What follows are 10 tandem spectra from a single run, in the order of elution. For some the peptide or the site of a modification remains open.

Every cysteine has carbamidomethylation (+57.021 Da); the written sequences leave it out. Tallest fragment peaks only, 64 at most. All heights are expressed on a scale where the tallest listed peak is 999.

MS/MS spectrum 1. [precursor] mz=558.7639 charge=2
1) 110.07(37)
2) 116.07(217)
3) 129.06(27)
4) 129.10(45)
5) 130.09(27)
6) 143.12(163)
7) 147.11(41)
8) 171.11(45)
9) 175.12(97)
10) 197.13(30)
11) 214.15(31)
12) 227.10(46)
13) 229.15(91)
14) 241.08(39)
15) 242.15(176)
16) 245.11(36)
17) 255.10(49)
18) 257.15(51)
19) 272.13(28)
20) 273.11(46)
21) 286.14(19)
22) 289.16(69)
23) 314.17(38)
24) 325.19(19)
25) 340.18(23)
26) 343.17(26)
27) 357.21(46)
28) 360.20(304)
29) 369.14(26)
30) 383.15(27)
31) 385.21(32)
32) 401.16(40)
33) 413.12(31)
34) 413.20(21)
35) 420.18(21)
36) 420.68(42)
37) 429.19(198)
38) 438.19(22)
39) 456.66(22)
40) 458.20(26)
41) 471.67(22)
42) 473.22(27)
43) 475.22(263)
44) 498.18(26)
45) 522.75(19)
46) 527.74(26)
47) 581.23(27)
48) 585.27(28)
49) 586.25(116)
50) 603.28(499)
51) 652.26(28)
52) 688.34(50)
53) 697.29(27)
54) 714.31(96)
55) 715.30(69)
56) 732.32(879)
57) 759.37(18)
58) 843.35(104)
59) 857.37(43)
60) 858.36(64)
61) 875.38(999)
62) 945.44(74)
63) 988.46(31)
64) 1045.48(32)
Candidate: AGIE(me)EQDANR
Match probability: 0.90
Other contenders: nothing close
Formula: C44H73N15O19; Bonds covered: 9 of 9; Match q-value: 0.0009; Order not fixed by the main ion series: none
Ions assigned:
- 875.38: y7
- 732.32: y6
- 603.28: y5
- 360.20: y3
- 475.22: y4
- 429.19: y7-H2O^2
- 242.15: b3
- 143.12: int(GI-CO)
- 586.25: y5-NH3
- 175.12: y1
- 714.31: y6-H2O
- 229.15: int(IE(me)-CO)
- 715.30: y6-NH3
- 289.16: y2
- 858.36: y7-NH3
- 257.15: int(IE(me))
- 255.10: int(E(me)E-H2O)
- 273.11: int(E(me)E)
- 357.21: a4
- 171.11: int(GI)
- 857.37: y7-H2O
- 401.16: int(E(me)EQ)
- 314.17: int(GIE(me))
- 245.11: int(E(me)E-CO)
- 1045.48: y9
- 385.21: b4
- 988.46: y8
- 214.15: a3
- 272.13: y2-NH3
- 585.27: y5-H2O
- 383.15: int(E(me)EQ-H2O)
- 129.06: b2
- 343.17: y3-NH3
- 458.20: y4-NH3
- 438.19: y7^2

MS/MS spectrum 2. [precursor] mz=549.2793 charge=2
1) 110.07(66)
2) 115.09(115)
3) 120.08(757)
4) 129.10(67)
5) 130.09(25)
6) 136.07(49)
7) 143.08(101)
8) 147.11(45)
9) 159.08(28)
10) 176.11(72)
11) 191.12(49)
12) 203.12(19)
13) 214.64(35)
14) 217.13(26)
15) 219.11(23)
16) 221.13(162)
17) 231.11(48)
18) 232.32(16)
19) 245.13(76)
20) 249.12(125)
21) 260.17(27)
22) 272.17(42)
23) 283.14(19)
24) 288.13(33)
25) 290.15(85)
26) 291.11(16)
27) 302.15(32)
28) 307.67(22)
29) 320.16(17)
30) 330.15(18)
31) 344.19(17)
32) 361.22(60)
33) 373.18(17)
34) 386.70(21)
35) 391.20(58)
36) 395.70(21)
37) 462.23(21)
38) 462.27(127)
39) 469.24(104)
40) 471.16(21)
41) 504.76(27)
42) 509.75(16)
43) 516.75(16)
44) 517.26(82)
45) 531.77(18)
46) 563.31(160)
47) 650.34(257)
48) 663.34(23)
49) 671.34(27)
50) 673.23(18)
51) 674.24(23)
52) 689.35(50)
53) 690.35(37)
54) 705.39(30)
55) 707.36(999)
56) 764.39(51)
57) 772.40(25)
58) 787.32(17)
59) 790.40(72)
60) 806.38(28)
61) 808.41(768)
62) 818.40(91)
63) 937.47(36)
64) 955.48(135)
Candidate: AAFTGSTTTGR(me2)
Match probability: 0.85
Other contenders: nothing close
Formula: C46H76N14O17; Bonds covered: 8 of 10; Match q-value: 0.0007; Order not fixed by the main ion series: G10-R11
Ions assigned:
- 707.36: y7
- 808.41: y8
- 120.08: imm F
- 650.34: y6
- 221.13: int(FT-CO)
- 563.31: y5
- 955.48: y9
- 462.27: y4
- 249.12: int(FT)
- 115.09: a2
- 469.24: y9-H2O^2
- 143.08: b2
- 290.15: b3
- 790.40: y8-H2O
- 361.22: y3
- 391.20: b4
- 689.35: y7-H2O
- 191.12: int(AF-CO)
- 231.11: int(FT-H2O)
- 937.47: y9-H2O
- 302.15: int(AFT-H2O)
- 159.08: int(TG)
- 504.76: y10-H2O^2
- 260.17: y2
- 219.11: int(AF)
- 395.70: y8-H2O^2
- 320.16: int(AFT)
- 373.18: b4-H2O
- 344.19: y3-NH3

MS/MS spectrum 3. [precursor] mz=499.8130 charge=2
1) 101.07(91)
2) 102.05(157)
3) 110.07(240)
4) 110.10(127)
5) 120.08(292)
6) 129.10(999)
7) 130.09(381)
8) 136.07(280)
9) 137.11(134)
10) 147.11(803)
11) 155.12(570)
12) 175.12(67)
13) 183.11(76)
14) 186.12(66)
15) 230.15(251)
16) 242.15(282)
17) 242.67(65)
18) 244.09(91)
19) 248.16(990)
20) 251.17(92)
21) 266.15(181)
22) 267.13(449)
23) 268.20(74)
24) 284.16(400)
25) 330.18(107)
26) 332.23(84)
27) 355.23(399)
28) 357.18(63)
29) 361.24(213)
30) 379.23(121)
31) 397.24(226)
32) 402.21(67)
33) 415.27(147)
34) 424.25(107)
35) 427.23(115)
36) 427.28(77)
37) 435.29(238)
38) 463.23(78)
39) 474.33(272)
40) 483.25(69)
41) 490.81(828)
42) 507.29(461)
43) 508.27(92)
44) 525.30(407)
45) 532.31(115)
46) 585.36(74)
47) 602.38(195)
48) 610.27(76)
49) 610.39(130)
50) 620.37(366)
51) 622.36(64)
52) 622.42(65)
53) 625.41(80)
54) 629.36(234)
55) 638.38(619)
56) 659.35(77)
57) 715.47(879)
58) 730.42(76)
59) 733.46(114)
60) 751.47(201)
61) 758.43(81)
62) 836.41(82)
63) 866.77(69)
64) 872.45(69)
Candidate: (+26)-EKLQLITK
Match probability: 0.90
Other contenders: nothing close
Bonds covered: 6 of 7; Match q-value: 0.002; Order not fixed by the main ion series: E1-K2
Ions assigned:
- 129.10: y1-H2O
- 248.16: y2
- 715.47: y6
- 490.81: precursor-H2O^2
- 147.11: y1
- 638.38: b5
- 507.29: b4-H2O
- 267.13: b2-NH3
- 525.30: b4
- 284.16: b2
- 355.23: int(LQL)
- 130.09: y1-NH3
- 620.37: b5-H2O
- 242.15: int(LQ)
- 474.33: y4
- 230.15: y2-H2O
- 397.24: b3
- 361.24: y3
- 751.47: b6
- 602.38: y5
- 266.15: b2-H2O
- 102.05: imm E
- 610.39: a5
- 379.23: b3-H2O
- 733.46: b6-H2O
- 508.27: b4-NH3
- 101.07: imm Q
- 585.36: y5-NH3

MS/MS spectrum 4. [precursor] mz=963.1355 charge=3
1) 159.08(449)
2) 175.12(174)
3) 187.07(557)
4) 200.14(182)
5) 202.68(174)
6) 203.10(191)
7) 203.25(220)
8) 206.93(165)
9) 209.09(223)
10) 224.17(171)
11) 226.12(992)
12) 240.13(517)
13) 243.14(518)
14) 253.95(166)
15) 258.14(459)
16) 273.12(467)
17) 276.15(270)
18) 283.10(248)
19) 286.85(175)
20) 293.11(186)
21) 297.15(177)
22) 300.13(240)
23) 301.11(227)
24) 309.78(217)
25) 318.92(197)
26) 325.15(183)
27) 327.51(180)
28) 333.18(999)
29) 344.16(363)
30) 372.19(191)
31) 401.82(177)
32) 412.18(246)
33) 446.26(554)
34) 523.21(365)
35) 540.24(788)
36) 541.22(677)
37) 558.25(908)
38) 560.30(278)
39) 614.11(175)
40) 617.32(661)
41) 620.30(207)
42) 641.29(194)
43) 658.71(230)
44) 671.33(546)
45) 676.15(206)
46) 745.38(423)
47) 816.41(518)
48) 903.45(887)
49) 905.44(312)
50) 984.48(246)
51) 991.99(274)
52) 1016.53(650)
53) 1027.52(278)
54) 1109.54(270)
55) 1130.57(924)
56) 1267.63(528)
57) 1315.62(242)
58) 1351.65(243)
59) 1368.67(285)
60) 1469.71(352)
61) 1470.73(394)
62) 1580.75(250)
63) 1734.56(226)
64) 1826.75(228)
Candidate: DANKELYASNALQTTHNLSAQGNLGEK
Match probability: 0.99
Other contenders: nothing close
Formula: C121H195N37O45; Bonds covered: 18 of 26; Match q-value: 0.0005; Peptide ends: one end was not made by the enzyme; Order not fixed by the main ion series: D1-A2, K4-E5, Y7-A8, S9-Q13, E26-K27
Ions assigned:
- 333.18: y3
- 1130.57: y11
- 558.25: b5
- 903.45: y9
- 540.24: b5-H2O
- 541.22: b5-NH3
- 617.32: y6
- 1016.53: y10
- 187.07: b2
- 446.26: y4
- 671.33: b6
- 1267.63: y12
- 243.14: int(NK)
- 816.41: y8
- 273.12: a3
- 258.14: y2-H2O
- 159.08: a2
- 745.38: y7
- 1470.73: y14 iso1
- 344.16: int(ASNA)
- 1469.71: y14
- 1368.67: y13
- 560.30: y5
- 991.99: y19^2
- 276.15: y2
- 1580.75: y15-NH3
- 283.10: b3-H2O
- 412.18: b4-NH3
- 1351.65: y13-NH3
- 300.13: int(QGN)
- 301.11: b3
- 372.19: int(NKE)
- 203.10: int(TT)

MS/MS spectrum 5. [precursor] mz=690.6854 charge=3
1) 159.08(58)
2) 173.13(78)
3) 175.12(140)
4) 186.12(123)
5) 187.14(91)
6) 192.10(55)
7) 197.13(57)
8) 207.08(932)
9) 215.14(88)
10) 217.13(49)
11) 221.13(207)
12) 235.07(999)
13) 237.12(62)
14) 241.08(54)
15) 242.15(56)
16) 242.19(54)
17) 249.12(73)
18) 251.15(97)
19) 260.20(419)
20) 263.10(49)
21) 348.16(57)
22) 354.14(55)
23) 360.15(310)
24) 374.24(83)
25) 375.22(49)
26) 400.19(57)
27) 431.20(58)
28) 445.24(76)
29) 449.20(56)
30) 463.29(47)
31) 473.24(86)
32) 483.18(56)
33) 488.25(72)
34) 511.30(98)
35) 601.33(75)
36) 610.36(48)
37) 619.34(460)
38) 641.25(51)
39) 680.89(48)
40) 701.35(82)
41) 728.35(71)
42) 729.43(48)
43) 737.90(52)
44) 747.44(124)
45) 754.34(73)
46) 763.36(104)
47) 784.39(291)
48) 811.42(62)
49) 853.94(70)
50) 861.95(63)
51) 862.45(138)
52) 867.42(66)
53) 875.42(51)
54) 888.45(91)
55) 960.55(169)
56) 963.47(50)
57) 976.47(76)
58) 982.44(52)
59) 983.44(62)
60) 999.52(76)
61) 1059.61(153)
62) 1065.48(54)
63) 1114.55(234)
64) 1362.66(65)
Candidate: M(diox)ALTFDDGKVNVKPFDIK
Match probability: 0.85
Other contenders: nothing close
Formula: C93H148N22O29S; Bonds covered: 10 of 17; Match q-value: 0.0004; Order not fixed by the main ion series: M1-A2, D6-K9, N11-V12, P14-F15, I17-K18
Ions assigned:
- 235.07: b2
- 207.08: a2
- 619.34: y5
- 260.20: y2
- 360.15: int(PFD)
- 221.13: int(TF-CO)
- 960.55: y8
- 1059.61: y9
- 747.44: y6
- 186.12: int(GK)
- 187.14: int(LT-CO)
- 215.14: int(LT)
- 473.24: int(PFDI)
- 601.33: y5-H2O
- 249.12: int(TF)
- 488.25: int(KPFD)
- 861.95: y15^2
- 811.42: y14^2
- 431.20: b4-H2O
- 348.16: b3
- 197.13: int(LT-H2O)
- 449.20: b4
- 242.19: y2-H2O
- 737.90: y13^2
- 263.10: int(FD)
- 375.22: y3
- 729.43: y6-H2O

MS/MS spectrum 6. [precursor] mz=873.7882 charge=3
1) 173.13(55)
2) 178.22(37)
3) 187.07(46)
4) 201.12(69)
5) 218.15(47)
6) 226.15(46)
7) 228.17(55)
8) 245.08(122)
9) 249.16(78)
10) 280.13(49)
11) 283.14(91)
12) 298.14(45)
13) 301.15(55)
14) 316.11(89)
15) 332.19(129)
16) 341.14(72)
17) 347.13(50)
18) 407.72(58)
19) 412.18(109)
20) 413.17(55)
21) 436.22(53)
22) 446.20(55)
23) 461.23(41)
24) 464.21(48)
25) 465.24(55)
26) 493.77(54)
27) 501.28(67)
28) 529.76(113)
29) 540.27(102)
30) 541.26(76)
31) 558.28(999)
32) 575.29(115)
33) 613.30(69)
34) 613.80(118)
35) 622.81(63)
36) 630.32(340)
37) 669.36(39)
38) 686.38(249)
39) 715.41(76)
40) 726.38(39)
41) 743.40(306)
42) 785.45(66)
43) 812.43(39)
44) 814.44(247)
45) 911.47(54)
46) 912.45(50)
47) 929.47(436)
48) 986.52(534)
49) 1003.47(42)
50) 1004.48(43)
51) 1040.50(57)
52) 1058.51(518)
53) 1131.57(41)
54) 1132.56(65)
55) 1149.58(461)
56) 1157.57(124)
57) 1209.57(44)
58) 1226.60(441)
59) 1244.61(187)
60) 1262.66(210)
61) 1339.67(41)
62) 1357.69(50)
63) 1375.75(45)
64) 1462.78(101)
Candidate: (+26)-KAFGAEIADEVSILYGGSVKPENAK
Match probability: 0.85
Other contenders: nothing close
Bonds covered: 18 of 24; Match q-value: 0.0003; Order not fixed by the main ion series: K1-A2, F3-A5, G16-S18, A24-K25
Ions assigned:
- 558.28: y5
- 986.52: y10
- 1058.51: b10
- 1149.58: y11
- 1226.60: b12-H2O
- 929.47: b9
- 630.32: b6
- 743.40: b7
- 686.38: y6
- 814.44: b8
- 1262.66: y12
- 1244.61: b12
- 332.19: y3
- 1157.57: b11
- 245.08: int(DE)
- 613.80: b12-H2O^2
- 575.29: y11^2
- 529.76: b10^2
- 412.18: int(PENA)
- 540.27: y5-H2O
- 1462.78: y14
- 316.11: int(ADE)
- 715.41: a7
- 341.14: int(PEN)
- 201.12: y2-NH3
- 613.30: b6-NH3
- 501.28: b5
- 785.45: y7
- 1132.56: y11-NH3
- 622.81: b12^2
- 407.72: b8^2
- 1040.50: b10-H2O
- 465.24: b9^2
- 301.15: int(GGSV)
- 228.17: int(VK)
- 493.77: y10^2
- 1357.69: b13
- 218.15: y2
- 226.15: b2
- 187.07: int(AD)
- 1375.75: y13
- 1131.57: y11-H2O
- 461.23: y4
- 726.38: b7-NH3
- 669.36: y6-NH3

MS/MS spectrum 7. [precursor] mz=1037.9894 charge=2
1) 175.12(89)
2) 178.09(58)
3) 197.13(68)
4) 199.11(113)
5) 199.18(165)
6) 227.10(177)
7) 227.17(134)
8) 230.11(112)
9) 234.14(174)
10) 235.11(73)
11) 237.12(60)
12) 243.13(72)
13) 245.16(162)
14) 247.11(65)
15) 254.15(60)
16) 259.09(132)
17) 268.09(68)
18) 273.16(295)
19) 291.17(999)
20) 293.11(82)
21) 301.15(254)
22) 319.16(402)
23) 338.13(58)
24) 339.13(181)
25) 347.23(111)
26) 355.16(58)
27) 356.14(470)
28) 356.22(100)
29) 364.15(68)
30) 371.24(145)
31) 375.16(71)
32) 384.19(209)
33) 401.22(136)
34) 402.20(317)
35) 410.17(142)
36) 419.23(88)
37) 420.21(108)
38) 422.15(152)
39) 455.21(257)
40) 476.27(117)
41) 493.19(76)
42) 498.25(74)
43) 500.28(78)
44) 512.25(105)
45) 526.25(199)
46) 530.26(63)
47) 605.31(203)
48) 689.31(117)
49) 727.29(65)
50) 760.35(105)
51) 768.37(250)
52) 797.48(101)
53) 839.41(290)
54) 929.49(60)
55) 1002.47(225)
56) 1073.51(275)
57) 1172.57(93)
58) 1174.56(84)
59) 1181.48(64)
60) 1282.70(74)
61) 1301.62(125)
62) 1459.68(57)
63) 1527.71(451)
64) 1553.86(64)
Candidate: (ac)-LYTQPEEVAYAYEELSK
Match probability: 0.85
Other contenders: nothing close
Formula: C95H139N19O33; Bonds covered: 13 of 16; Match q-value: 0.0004; Order not fixed by the main ion series: L1-Y2, P5-E6, S16-K17
Ions assigned:
- 291.17: a2
- 356.14: int(PEE)
- 1527.71: y13
- 319.16: b2
- 402.20: b3-H2O
- 839.41: y7
- 1073.51: b9
- 455.21: int(PEEV)
- 301.15: b2-H2O
- 768.37: y6
- 1002.47: b8
- 605.31: y5
- 526.25: int(PEEVA)
- 227.10: int(PE)
- 234.14: y2
- 422.15: int(YEE)
- 259.09: int(EE)
- 1301.62: y11
- 476.27: y4
- 689.31: int(PEEVAY)
- 199.11: int(PE-CO)
- 230.11: int(TQ)
- 347.23: y3
- 420.21: b3
- 1172.57: y10
- 293.11: int(YE)
- 493.19: int(AYEE)
- 235.11: int(AY)
- 243.13: int(EL)
- 364.15: int(AYE)
- 530.26: b4-H2O
- 355.16: int(QPE)
- 338.13: int(PEE-H2O)

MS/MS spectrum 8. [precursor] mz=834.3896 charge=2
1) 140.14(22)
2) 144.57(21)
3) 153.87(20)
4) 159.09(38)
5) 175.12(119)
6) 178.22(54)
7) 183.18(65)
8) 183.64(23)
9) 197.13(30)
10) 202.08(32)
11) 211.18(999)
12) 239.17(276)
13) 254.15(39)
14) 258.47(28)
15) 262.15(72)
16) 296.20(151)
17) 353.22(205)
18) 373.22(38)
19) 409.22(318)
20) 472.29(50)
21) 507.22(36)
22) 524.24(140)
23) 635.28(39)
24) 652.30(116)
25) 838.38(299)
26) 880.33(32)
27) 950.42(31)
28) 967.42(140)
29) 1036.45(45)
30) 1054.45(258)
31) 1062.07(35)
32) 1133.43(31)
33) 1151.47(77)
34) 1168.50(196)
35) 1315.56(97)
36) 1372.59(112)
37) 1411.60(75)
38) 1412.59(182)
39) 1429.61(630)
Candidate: (+26)-VLGGFNSEWQDFSR
Match probability: 0.60
Other contenders: nothing close
Ions assigned:
- 211.18: a2
- 1429.61: y12
- 409.22: y3
- 838.38: y6
- 239.17: b2
- 1054.45: y8
- 353.22: b4
- 1168.50: y9
- 1412.59: y12-NH3
- 296.20: b3
- 524.24: y4
- 967.42: y7
- 175.12: y1
- 652.30: y5
- 1372.59: y11
- 1315.56: y10
- 1151.47: y9-NH3
- 1411.60: y12-H2O
- 262.15: y2
- 1036.45: y8-H2O
- 635.28: y5-NH3
- 159.09: imm W
- 507.22: y4-NH3
- 202.08: int(NS)

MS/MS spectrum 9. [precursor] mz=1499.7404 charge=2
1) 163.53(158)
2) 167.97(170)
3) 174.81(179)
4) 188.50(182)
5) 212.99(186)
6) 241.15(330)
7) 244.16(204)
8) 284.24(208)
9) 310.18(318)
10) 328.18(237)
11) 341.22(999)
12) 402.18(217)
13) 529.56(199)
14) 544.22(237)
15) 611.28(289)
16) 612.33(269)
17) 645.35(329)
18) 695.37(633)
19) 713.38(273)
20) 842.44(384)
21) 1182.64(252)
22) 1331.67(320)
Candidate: (+26)-ITSINGTFILQGSNQITFGDFEM(ox)TPPK
Match probability: 0.40
Other contenders: nothing close
Ions assigned:
- 341.22: y3
- 695.37: b7-H2O
- 842.44: b8-H2O
- 241.15: b2
- 310.18: b3-H2O
- 713.38: b7
- 612.33: b6
- 328.18: b3
- 244.16: y2

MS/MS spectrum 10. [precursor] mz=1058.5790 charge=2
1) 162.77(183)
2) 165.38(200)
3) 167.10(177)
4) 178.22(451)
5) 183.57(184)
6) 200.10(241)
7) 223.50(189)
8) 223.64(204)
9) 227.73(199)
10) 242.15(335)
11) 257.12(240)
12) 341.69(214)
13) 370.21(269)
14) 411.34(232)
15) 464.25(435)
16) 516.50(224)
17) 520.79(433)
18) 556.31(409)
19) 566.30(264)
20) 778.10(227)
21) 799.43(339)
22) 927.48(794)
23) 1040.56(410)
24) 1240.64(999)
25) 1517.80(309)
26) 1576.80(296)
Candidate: (ac)-KGAATNTIQIAEYLIQAGLV
Match probability: 0.35
Other contenders: nothing close
Ions assigned:
- 1240.64: b12
- 927.48: b9
- 520.79: b10^2
- 1040.56: b10
- 556.31: b11^2
- 799.43: b8
- 242.15: int(IQ)
- 370.21: b4
- 200.10: int(QA)
- 257.12: int(QAG)

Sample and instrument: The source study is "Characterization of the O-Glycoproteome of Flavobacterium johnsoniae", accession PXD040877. The sample was obtained from Flavobacterium johnsoniae UW101. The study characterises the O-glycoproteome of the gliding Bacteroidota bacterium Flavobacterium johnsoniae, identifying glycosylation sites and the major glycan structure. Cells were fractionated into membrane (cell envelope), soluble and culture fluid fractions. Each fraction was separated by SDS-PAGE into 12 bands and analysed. Conditions of this sample: strain: UW101; material: soluble fraction; extract: SDS-PAGE gel bands, trypsin digest. Enzymatic digestion was performed using trypsin. Instrument for these spectra: Orbitrap Fusion Lumos.